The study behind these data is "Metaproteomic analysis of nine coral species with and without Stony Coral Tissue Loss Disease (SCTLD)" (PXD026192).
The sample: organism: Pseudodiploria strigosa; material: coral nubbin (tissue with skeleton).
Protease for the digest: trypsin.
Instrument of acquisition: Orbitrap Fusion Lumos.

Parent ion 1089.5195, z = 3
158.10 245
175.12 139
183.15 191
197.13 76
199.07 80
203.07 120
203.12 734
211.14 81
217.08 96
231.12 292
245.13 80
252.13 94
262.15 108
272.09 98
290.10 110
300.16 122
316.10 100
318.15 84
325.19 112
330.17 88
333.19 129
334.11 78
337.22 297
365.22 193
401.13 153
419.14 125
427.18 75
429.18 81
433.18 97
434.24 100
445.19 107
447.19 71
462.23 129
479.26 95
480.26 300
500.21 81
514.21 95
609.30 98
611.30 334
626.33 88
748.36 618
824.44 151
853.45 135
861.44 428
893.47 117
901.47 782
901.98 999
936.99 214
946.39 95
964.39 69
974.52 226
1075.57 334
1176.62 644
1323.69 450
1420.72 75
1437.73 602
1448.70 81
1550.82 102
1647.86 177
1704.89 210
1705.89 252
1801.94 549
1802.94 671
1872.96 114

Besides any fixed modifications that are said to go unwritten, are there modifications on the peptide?
No.

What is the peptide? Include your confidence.
MVSDSELDSMLADAPGPINFTTLLHMFASR [90%]

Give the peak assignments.
901.98 -> y16++ isotope | 901.47 -> y16++ | 203.12 -> a2 | 1802.94 -> y16 isotope | 1176.62 -> y10 | 748.36 -> y6 | 1437.73 -> y12 | 1801.94 -> y16 | 1323.69 -> y11 | 861.44 -> y7 | 1075.57 -> y9 | 611.30 -> y5 | 480.26 -> y4 | 231.12 -> b2 | 1705.89 -> y15 isotope | 974.52 -> y8 | 936.99 -> y17++ | 1704.89 -> y15 | 365.22 -> internal PGPI | 183.15 -> internal PI-CO | 1647.86 -> y14 | 824.44 -> y14++ | 175.12 -> y1 | 333.19 -> y3 | 419.14 -> internal SDSE | 300.16 -> internal LAD | 203.07 -> internal SD | 1872.96 -> y17 | 325.19 -> internal PIN | 290.10 -> internal SDS | 262.15 -> y2 | 445.19 -> internal DSEL | 1550.82 -> y13 | 316.10 -> internal DSM-H2O | 272.09 -> internal SDS-H2O | 433.18 -> b4 | 217.08 -> internal SE | 946.39 -> b9-H2O | 479.26 -> internal PGPIN | 252.13 -> internal PGP | 330.17 -> internal SEL | 626.33 -> internal PGPINF | 318.15 -> b3 | 211.14 -> internal PI | 199.07 -> internal SE-H2O | 334.11 -> internal DSM | 447.19 -> internal LDSM | 964.39 -> b9

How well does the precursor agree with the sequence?
From the calculated m/z, 1089.5225, an error of -2.8 ppm follows.

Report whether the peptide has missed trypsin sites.
Zero missed sites.